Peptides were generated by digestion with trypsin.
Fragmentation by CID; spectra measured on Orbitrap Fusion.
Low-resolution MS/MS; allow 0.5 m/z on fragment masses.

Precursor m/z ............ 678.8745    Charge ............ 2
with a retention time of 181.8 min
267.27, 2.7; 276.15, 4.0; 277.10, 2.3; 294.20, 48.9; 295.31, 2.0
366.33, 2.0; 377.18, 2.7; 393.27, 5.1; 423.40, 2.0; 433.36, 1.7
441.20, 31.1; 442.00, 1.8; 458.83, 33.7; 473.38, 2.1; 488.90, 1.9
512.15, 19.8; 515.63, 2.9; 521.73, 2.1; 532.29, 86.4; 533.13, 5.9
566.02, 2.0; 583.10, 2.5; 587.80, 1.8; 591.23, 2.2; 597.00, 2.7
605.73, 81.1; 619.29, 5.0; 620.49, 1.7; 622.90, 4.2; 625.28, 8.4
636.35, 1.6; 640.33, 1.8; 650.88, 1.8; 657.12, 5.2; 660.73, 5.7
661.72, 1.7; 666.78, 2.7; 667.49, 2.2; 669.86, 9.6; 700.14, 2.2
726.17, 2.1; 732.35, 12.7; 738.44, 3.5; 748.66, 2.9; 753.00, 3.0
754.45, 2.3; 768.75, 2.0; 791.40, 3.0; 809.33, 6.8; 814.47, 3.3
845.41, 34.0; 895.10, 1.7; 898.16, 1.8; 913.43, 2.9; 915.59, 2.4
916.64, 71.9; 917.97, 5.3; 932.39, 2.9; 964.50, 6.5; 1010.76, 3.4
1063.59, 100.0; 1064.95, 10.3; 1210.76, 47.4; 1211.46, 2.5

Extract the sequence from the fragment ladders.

The precursor at m/z 678.8745 with charge 2+ has a neutral mass of 1355.734 Da.

In the y series, reading runs from the C-terminus and begins at water plus a proton (19.018):
y2 294.20: +275.18 = a gap, perhaps C(+57.02) + D, or F + Q, or M(+15.99) + Q
y3 441.20: +147.00 = F
y4 512.15: +70.95 = A
y5 625.28: +113.13 = L/I
y6 738.44: +113.16 = L/I
y8 964.50: +226.06 = a gap, perhaps E + P, or L/I + L/I
From the last y ion to the whole peptide (MH+): 392.24 = Y with the terminal +229.16

We read the b series from the N-terminus, starting from a proton (1.007):
b1 393.27: +392.26 = Y with the terminal +229.16
b3 619.29: +226.02 = a gap, perhaps E + P, or L/I + L/I
b4 732.35: +113.06 = L/I
b5 845.41: +113.06 = L/I
b6 916.64: +71.23 = A
b7 1063.59: +146.95 = F
b8 1210.76: +147.17 = F
MH+ minus water minus the last b ion: 127.97 = Q

Putting the steps together: [TMT6plex]-Y<gap 226.02>LLAFFQ. This is not a full sequence. Read L as L or I.

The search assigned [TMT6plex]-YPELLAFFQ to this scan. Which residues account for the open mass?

- PE: calculated 226.095, observed 226.02
Its calculated mass is 1355.733 Da, and the precursor gives 1355.734.

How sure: very high, 99%
Fragment ions: y2-H2O at 276.15, y2 at 294.20, b1 at 393.27, y3 at 441.20, y3 isotope at 442.00, y4 at 512.15, a3 at 591.23, b3 at 619.29, y5 at 625.28, precursor-H2O++ at 669.86, b4 at 732.35, y6 at 738.44, b5 at 845.41, b6 at 916.64, y8 at 964.50, b7 at 1063.59, b8 at 1210.76